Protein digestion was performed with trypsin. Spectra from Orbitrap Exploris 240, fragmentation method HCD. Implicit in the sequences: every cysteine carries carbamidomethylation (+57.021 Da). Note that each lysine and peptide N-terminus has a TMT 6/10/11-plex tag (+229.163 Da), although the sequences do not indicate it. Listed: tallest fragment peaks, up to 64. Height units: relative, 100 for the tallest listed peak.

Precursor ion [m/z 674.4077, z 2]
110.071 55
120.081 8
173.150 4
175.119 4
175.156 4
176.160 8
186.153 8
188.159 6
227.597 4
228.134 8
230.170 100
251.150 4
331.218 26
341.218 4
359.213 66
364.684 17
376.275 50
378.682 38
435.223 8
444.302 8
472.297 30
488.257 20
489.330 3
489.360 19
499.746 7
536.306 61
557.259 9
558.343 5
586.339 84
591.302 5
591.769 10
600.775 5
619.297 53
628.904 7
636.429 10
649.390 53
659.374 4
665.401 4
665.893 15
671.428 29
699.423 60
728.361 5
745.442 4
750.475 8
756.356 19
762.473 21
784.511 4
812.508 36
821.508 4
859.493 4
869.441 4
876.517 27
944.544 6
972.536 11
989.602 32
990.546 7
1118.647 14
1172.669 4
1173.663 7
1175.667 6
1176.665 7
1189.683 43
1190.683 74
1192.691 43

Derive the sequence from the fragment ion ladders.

Precursor m/z 674.4077 at 2+ works out to 1346.801 Da neutral mass.

y ladder, read from the C-terminal end, beginning with water plus a proton (19.018):
y1 376.275: +357.257 = K(+229.16)
y2 536.306: +160.031 = C(+57.02)
y3 649.390: +113.084 = L/I
y4 762.473: +113.083 = L/I
y5 876.517: +114.044 = N
y6 989.602: +113.085 = L/I
The whole peptide (MH+) lies 358.21 above the last y ion, matching E with the terminal +229.16

Stepping through the b ions from the N-terminus, beginning from a proton (1.007):
b1 359.213: +358.206 = E with the terminal +229.16
b2 472.297: +113.084 = L/I
b3 586.339: +114.042 = N
b4 699.423: +113.084 = L/I
b5 812.508: +113.085 = L/I
b6 972.536: +160.028 = C(+57.02)
MH+ - H2O - last b ion: 357.26 = K(+229.16)

The spectrum is assigned to ELNIICK, calculated mass 1346.800 Da. These steps cannot tell L from I.

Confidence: 99%
Peak annotations:
y1 376.275
y2 536.306
y3 649.390
y4 762.473
y5 876.517
y6 989.602
b1 359.213
b2 472.297
b3 586.339
b4 699.423
b5 812.508
b6 972.536
y4-NH3 745.442
y5-NH3 859.493
a1 331.218
a2 444.302
a3 558.343
a4 671.428
a5 784.511
a6 944.544
prec-H2O^2 665.401
prec-NH3^2 665.893
int LN 228.134
int LNI 341.218
tag ion 230.170
Probably mixed in: EEMHLEDSANFIK, 3+, precursor 674.35. Ions: b2 488.257, y2 489.360, b3 619.297, y3 636.429, y4 750.475, b4 756.356, y5 821.508, b5 869.441